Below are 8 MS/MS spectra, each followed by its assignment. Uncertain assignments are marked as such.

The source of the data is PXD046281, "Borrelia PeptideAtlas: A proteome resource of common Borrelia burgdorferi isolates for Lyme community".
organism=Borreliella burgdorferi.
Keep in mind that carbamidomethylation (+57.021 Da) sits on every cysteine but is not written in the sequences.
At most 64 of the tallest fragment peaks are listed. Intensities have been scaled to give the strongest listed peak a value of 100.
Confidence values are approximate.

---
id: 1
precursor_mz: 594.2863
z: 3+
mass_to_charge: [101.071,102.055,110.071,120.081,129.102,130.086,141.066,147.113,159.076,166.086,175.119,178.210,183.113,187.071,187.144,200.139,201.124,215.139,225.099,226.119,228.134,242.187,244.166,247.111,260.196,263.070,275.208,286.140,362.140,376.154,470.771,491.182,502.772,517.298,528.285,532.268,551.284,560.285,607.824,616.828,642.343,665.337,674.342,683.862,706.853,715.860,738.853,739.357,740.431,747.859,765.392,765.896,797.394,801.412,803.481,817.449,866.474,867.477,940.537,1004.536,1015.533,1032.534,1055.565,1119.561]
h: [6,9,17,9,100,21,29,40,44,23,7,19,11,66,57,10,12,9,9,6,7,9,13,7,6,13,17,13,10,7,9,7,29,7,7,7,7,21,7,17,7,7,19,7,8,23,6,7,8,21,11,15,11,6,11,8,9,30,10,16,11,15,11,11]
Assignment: GEVM[Oxidation]DLN[Deamidated]HGQM[Oxidation]FLKK with an M+1 precursor
Probability: 99%
Peak labels:
y1 147.113
y2 275.208
y7 867.477
y8 1004.536
y8^2+ 502.772
y9 1119.561
y9^2+ 560.285
y10^2+ 616.828
y11^2+ 674.342
y12^2+ 747.859
y13^2+ 797.394
b2 187.071
b3 286.140
y1-H2O 129.102
y1-NH3 130.086
y7-CH4SO 803.481
y8-CH4SO 940.537
y8-CH4SO^2+ 470.771
y9-CH4SO 1055.565
y9-CH4SO^2+ 528.285
y11-CH4SO^2+ 642.343
y11-H2O^2+ 665.337
y12-CH4SO^2+ 715.860
y12-H2O^2+ 738.853
y13-CH4SO^2+ 765.392
a2 159.076
LK internal 242.187
VM[Oxidation] internal 247.111
M[Oxidation]D internal 263.070
VM[Oxidation]D internal 362.140
EVM[Oxidation] internal 376.154
EVM[Oxidation]D internal 491.182
Imm-Q 101.071
Imm-E 102.055
Imm-H 110.071
Imm-F 120.081
y12-H2O^2+ isotope 739.357
y13-CH4SO^2+ isotope 765.896

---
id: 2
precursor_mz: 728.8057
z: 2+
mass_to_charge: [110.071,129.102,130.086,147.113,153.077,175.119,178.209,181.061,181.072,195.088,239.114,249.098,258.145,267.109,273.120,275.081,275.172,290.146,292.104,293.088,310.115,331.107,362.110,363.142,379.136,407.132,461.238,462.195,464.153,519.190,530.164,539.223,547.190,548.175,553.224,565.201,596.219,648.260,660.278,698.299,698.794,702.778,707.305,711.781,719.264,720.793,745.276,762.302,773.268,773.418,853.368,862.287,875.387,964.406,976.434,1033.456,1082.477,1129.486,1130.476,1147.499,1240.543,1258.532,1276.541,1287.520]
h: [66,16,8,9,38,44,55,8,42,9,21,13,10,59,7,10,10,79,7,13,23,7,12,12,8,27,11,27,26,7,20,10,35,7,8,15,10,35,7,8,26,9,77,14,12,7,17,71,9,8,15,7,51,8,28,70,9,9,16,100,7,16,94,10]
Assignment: [Acetyl]-HENGTINGEGDDR with an M+1 precursor
Probability: 90%
Peak labels:
y1 175.119
y2 290.146
y4 462.195
y6 648.260
y7 762.302
y8 875.387
y9 976.434
y10 1033.456
y11 1147.499
y12 1276.541
y2-NH3 273.120
y7-NH3 745.276
y11-H2O 1129.486
y11-NH3 1130.476
y12-H2O 1258.532
Imm-H 110.071

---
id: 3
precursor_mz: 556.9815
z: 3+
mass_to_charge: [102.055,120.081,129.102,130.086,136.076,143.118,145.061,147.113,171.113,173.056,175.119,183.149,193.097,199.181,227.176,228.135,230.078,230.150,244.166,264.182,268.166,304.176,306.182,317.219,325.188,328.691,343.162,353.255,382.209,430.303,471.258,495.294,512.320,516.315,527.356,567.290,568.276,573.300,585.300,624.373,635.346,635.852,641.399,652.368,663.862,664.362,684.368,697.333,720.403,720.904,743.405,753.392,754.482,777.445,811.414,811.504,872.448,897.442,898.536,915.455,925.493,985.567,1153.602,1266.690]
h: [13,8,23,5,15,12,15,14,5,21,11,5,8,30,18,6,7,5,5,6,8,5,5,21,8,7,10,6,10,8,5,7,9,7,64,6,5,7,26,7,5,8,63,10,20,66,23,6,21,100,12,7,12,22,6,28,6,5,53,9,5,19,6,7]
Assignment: [Acetyl]-EGLKN[Deamidated]VSSGINPIGIK
Probability: 90%
Mass error: +7.9 ppm
Peak labels:
y1 147.113
y3 317.219
y4 430.303
y5 527.356
y5^2+ 264.182
y6 641.399
y7 754.482
y8 811.504
y9 898.536
y10 985.567
y1-H2O 129.102
y1-NH3 130.086
y6-NH3 624.373
GL-CO internal 143.118
SG internal 145.061
GL internal 171.113
IN internal 228.135
PIG internal 268.166
INP internal 325.188
GINP internal 382.209
Imm-E 102.055

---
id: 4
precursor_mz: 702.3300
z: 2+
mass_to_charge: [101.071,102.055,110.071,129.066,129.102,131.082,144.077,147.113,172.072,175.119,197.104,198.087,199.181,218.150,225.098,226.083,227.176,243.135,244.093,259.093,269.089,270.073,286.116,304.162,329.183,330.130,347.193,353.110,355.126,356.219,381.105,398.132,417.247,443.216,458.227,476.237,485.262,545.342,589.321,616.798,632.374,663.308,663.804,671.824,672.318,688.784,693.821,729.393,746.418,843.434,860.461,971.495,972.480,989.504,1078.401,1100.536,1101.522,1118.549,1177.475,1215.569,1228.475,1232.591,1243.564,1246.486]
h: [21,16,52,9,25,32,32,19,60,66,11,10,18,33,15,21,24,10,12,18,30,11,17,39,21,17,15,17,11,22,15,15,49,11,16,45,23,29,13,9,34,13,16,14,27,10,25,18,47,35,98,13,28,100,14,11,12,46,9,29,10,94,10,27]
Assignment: [Acetyl]-Q[Deamidated]NEENNSKLER
Probability: 50%
Could also be: [Acetyl]-QNEENNSKLER with an M+1 precursor (40%)
Peak labels (top candidate):
y1 175.119
y2 304.162
y3 417.247
y4 545.342
y5 632.374
y6 746.418
y7 860.461
y8 989.504
y9 1118.549
y10 1232.591
y10^2+ 616.798
y6-NH3 729.393
y7-NH3 843.434
y8-H2O 971.495
y8-NH3 972.480
y9-H2O 1100.536
y9-NH3 1101.522
y10-NH3 1215.569
NE-H2O internal 226.083
LE internal 243.135
NE internal 244.093
EE internal 259.093
Imm-E 102.055

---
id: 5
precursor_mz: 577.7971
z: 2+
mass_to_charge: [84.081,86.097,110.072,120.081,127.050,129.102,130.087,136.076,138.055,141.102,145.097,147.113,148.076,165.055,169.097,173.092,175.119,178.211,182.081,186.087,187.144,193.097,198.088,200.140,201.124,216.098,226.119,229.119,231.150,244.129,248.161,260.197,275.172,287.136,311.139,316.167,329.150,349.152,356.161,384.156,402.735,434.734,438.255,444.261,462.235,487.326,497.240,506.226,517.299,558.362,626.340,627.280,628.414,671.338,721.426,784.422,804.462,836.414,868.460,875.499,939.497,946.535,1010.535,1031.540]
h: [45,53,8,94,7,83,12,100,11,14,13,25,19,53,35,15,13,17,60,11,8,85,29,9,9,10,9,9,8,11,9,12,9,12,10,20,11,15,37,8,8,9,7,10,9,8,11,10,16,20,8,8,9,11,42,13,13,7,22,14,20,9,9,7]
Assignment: [Acetyl]-TAAM[Oxidation]YANLIK with an M+1 precursor
Probability: 90%
Peak labels:
y1 147.113
y2 260.197
y4 487.326
y5 558.362
y6 721.426
y7 868.460
y7^2+ 434.734
y8 939.497
y9 1010.535
y1-H2O 129.102
y1-NH3 130.087
y7-CH4SO 804.462
y7-CH4SO^2+ 402.735
y8-CH4SO 875.499
y9-CH4SO 946.535
YAN internal 349.152
YANL internal 462.235
Imm-K-NH3 84.081
Imm-L/I 86.097
Imm-Y 136.076

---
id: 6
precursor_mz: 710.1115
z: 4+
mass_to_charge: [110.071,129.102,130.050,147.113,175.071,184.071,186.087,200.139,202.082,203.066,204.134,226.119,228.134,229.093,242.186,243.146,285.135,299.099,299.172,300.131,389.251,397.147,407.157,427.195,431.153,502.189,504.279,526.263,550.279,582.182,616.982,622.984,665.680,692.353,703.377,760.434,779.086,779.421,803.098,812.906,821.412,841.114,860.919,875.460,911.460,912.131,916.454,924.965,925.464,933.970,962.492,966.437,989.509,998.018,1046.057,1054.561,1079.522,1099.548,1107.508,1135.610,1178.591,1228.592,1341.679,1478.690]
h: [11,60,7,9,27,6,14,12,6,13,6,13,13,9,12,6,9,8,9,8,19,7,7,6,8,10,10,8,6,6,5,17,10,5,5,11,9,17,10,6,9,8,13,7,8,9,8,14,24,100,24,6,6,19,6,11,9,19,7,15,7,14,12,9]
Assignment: DSNNANILKPQSNVLEHSDQKDNKK with an M+1 precursor
Probability: 90%
Peak labels:
y1 147.113
y3 389.251
y4 504.279
y6 760.434
y7 875.460
y8 962.492
y9 1099.548
y9^2+ 550.279
y10 1228.592
y11 1341.679
y14^2+ 821.412
y16^2+ 933.970
y16^3+ 622.984
y17^2+ 998.018
y17^3+ 665.680
y18^2+ 1054.561
y18^3+ 703.377
y20^3+ 779.086
b2 203.066
b4 431.153
b5 502.189
y1-H2O 129.102
y14-NH3^2+ 812.906
y16-H2O^2+ 924.965
y16-NH3^2+ 925.464
y17-NH3^2+ 989.509
b3-H2O 299.099
b11-NH3 1178.591
a2 175.071
SN-H2O internal 184.071
NA internal 186.087
NI-CO internal 200.139
SN internal 202.082
PQ internal 226.119
NI internal 228.134
NN internal 229.093
LK internal 242.186
NK internal 243.146
ANI internal 299.172
NNA internal 300.131
PQSN internal 427.195
PQSNV internal 526.263
Imm-H 110.071
y20^3+ isotope 779.421

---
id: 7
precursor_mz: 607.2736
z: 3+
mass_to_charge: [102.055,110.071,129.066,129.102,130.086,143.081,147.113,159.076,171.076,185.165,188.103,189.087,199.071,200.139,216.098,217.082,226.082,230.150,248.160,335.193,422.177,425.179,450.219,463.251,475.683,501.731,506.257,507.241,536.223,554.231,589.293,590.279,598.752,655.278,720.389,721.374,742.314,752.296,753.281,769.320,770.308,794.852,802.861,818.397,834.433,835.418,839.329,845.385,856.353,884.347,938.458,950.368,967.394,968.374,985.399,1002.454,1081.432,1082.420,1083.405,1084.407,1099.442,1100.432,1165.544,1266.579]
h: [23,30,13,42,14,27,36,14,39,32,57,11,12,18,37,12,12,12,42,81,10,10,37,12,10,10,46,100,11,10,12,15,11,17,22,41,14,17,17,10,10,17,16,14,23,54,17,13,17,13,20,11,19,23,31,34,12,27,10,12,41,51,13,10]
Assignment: NTSNHTNSENLTGN[Deamidated]STK
Probability: 80%
Could also be: NTSNHTNSEN[Deamidated]LTGNSTK (20%)
Peak labels (top candidate):
y1 147.113
y2 248.160
y3 335.193
y4 450.219
y5 507.241
y7 721.374
y8 835.418
y11 1165.544
y12 1266.579
y15^2+ 802.861
b2 216.098
b5 554.231
b6 655.278
b7 769.320
b8 856.353
b9 985.399
b10 1099.442
y1-H2O 129.102
y1-NH3 130.086
y2-H2O 230.150
y6-H2O 590.279
b2-NH3 199.071
b5-H2O 536.223
b7-NH3 752.296
b8-NH3 839.329
b9-H2O 967.394
b9-NH3 968.374
b10-H2O 1081.432
b10-NH3 1082.420
a2 188.103
TG internal 159.076
TS-H2O internal 171.076
TS internal 189.087
SE internal 217.082
Imm-E 102.055
Imm-H 110.071
b10-NH3 isotope 1083.405
b10-NH3 2nd isotope 1084.407
b10 isotope 1100.432

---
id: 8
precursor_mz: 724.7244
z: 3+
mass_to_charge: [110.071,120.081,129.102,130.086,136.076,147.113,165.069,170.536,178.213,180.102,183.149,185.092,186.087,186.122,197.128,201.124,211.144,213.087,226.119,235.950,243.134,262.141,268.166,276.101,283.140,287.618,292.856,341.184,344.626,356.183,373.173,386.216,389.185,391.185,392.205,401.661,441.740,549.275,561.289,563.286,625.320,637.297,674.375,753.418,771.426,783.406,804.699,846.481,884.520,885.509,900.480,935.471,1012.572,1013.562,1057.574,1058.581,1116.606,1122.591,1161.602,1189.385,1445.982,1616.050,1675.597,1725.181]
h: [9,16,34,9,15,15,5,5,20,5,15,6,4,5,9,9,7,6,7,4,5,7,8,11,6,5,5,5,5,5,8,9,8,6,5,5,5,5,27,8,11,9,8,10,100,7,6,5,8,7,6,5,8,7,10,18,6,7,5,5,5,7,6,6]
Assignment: [Acetyl]-SKLDLN[Deamidated]SVLM[Oxidation]QIPIGLEDK
Probability: 85%
Could also be: another sequence or form (15%)
Mass error: +5.4 ppm
Peak labels:
y1 147.113
y2 262.141
y3 391.185
y5 561.289
y6 674.375
y7 771.426
y7^2+ 386.216
y8 884.520
y9 1012.572
b3^2+ 186.122
b8 900.480
b9 1013.562
y1-H2O 129.102
y1-NH3 130.086
y3-H2O 373.173
y7-H2O 753.418
b7-H2O 783.406
b7-H2O^2+ 392.205
b8-H2O^2+ 441.740
PIG internal 268.166
LM[Oxidation]Q internal 389.185
PIGLED internal 625.320
y8 isotope 885.509